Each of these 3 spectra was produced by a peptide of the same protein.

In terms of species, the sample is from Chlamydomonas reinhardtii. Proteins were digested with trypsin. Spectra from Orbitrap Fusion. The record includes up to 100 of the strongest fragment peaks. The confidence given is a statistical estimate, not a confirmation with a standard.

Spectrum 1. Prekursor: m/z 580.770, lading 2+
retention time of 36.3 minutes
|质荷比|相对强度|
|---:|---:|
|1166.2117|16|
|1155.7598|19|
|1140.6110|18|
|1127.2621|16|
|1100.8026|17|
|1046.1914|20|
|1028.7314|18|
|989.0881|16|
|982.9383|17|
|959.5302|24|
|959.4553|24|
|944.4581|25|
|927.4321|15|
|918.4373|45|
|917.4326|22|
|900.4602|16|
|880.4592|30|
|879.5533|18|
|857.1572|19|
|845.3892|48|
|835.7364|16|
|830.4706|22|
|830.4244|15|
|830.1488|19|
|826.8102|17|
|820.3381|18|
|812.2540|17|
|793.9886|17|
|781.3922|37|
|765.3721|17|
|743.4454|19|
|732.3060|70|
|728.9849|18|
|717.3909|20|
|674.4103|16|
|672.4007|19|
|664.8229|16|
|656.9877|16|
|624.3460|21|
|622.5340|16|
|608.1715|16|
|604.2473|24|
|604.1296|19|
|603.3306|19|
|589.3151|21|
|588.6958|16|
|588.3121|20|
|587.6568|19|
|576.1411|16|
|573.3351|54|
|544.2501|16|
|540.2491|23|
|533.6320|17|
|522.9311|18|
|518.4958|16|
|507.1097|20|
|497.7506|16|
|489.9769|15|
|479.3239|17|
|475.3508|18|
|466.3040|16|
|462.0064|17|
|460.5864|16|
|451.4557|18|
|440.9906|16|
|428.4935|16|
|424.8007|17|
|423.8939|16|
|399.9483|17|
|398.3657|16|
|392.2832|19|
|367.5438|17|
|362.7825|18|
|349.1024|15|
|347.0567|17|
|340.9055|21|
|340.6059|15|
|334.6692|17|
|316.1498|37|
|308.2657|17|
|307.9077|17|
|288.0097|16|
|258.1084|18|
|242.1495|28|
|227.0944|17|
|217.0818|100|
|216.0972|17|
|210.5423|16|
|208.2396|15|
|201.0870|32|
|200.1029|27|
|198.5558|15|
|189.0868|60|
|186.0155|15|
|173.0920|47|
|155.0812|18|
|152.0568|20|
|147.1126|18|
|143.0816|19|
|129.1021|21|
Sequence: SEVIQM[Oxidation]M[Oxidation]YK
Confidence: almost certain
Alternative assignments: none
Fragment assignments:
y1-H2O: 129.1021
y1: 147.1126
a2: 189.0868
b2: 217.0818
b3: 316.1498
y4-CH4SO: 540.2491
y4: 604.2473
y5: 732.3060
y6-CH4SO: 781.3922
y6: 845.3892
y7-CH4SO: 880.4592
y7-NH3: 927.4321
y7: 944.4581

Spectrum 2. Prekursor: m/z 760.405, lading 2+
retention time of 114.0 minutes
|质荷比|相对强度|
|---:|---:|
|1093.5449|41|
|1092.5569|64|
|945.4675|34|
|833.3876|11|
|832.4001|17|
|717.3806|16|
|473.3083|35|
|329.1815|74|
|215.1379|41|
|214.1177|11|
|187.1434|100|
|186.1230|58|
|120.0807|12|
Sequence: TLNVFLDEDLNVK
Confidence: almost certain
Alternative assignments: none
Fragment assignments:
Imm-F: 120.0807
int(NV-CO): 186.1230
a2: 187.1434
int(NV): 214.1177
b2: 215.1379
b3: 329.1815
y4: 473.3083
y6: 717.3806
y7: 832.4001
y9: 1092.5569

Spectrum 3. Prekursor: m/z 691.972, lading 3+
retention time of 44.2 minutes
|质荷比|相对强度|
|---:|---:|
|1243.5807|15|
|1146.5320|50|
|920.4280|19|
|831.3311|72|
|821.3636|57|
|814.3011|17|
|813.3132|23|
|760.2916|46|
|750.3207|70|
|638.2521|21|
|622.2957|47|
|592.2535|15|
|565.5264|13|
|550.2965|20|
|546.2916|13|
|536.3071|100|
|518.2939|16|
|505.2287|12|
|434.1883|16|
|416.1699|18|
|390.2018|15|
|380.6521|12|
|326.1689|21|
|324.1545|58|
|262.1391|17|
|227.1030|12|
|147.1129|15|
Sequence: TPQGDM[Oxidation]NAPPEVAGTSAGDDK
Confidence: almost certain
Alternative assignments: none
Fragment assignments:
y1: 147.1129
int(PE): 227.1030
y2: 262.1391
int(PPE): 324.1545
int(PEV): 326.1689
y4-H2O: 416.1699
y4: 434.1883
y5: 505.2287
y6: 592.2535
y13(2+): 622.2957
y8: 750.3207
b7: 760.2916
b8-H2O: 813.3132
b8-NH3: 814.3011
y9: 821.3636
b8: 831.3311
y10: 920.4280
y12: 1146.5320
y13: 1243.5807

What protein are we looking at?
non-specific serine/threonine protein kinase (CHLRE_05g232750v5, Q6UPR2).

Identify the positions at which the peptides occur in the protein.
TLNVFLDEDLNVK (135-147), TPQGDMNAPPEVAGTSAGDDK (300-320), SEVIQMMYK (506-514).

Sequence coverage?
A total of 43 of 525 residues (8%).